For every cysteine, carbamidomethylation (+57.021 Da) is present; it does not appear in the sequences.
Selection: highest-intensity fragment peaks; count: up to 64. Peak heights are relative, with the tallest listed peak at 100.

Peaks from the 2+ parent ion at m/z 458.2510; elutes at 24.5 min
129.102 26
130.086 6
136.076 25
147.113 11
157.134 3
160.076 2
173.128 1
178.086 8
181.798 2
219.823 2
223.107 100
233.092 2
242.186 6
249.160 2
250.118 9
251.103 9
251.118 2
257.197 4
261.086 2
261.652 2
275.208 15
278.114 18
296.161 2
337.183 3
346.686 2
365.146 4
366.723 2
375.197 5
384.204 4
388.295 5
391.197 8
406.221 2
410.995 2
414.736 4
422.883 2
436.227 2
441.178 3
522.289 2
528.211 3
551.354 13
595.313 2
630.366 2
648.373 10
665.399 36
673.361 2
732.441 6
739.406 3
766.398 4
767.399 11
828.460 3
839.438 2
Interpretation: SYNYIKK (prob. 75%); else SYNYLKK (prob. 25%)
The sequence fits with Ile and with Leu.
Fragment assignments, assuming the first: 147.113 y1, 275.208 y2, 388.295 y3, 551.354 y4, 665.399 y5, 828.460 y6, 414.736 y6^2+, 251.103 b2, 365.146 b3, 528.211 b4, 129.102 y1-H2O, 130.086 y1-NH3, 257.197 y2-H2O, 648.373 y5-NH3, 406.221 y6-NH3^2+, 233.092 b2-H2O, 223.107 a2, 242.186 IK internal, 250.118 YN-CO internal, 278.114 YN internal, 391.197 NYI internal, 441.178 YNY internal, 136.076 immonium Y

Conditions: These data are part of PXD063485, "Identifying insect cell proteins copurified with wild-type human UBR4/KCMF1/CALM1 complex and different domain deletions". Origin (species): Trichoplusia ni. The sample: strain: High Five cells; material: purified recombinant human UBR4/KCMF1/CALM1 complex with copurified insect proteins; extract: HisTrap affinity and size-exclusion purification. Protease for the digest: trypsin. Data were collected with HCD fragmentation on Orbitrap Exploris 480.